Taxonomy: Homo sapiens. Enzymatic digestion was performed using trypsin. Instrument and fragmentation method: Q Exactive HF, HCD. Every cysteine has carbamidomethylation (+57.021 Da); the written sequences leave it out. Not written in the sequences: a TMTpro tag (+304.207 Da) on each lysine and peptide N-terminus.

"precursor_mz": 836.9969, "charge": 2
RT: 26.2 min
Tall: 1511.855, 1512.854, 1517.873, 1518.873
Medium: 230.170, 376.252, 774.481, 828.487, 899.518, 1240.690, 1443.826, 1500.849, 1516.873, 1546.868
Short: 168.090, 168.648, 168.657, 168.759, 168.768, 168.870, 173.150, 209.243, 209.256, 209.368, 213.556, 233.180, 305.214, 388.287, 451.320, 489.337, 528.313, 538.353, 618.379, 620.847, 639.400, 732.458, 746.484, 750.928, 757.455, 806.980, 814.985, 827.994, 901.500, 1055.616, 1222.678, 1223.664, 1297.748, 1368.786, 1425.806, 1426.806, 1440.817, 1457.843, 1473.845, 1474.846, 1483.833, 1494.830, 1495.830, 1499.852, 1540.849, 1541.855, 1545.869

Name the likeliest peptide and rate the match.
1) ALERPYTSK (high)

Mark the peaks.
- tag ion, 305.214
- b1, 376.252
- y1, 451.320
- b2, 489.337
- y6 2+, 528.313
- y2, 538.353
- b3, 618.379
- y3, 639.400
- a4, 746.484
- b4-NH3, 757.455
- b4, 774.481
- precursor-H2O 2+, 827.994
- precursor-NH3 2+, 828.487
- y5, 899.518
- y6, 1055.616
- b8, 1222.678
- y8, 1297.748

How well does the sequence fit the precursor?
The calculated m/z is 836.9975, so the error is -0.7 ppm.